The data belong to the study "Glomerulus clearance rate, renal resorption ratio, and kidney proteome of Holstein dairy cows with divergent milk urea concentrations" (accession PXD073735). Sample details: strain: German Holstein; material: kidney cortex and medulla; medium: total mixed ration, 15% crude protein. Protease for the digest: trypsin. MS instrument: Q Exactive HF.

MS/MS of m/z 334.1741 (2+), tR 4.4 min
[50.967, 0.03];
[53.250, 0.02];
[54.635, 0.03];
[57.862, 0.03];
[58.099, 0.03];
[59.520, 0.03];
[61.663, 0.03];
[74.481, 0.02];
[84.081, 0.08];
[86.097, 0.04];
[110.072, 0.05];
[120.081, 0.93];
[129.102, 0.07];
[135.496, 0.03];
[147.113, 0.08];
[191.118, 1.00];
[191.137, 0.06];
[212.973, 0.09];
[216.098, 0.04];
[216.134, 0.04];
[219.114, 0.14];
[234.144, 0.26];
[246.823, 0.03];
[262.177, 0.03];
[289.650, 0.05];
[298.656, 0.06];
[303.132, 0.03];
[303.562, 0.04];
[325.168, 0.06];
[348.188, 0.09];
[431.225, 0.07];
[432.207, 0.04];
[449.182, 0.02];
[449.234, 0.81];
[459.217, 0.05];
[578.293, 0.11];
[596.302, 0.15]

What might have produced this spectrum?
AFASGSK (prob. 90%)

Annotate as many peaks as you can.
147.113  y1 +K
234.144  y2 +S
449.234  y5 +ASG
596.302  y6 +F
298.656  y6++
219.114  b2 +AF
129.102  y1-H2O
216.134  y2-H2O
431.225  y5-H2O
432.207  y5-NH3
578.293  y6-H2O
289.650  y6-H2O++
191.118  a2
325.168  prec-H2O++
216.098  internal ASG
84.081  immonium K-NH3
120.081  immonium F

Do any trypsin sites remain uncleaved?
The peptide contains none.

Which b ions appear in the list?
b2.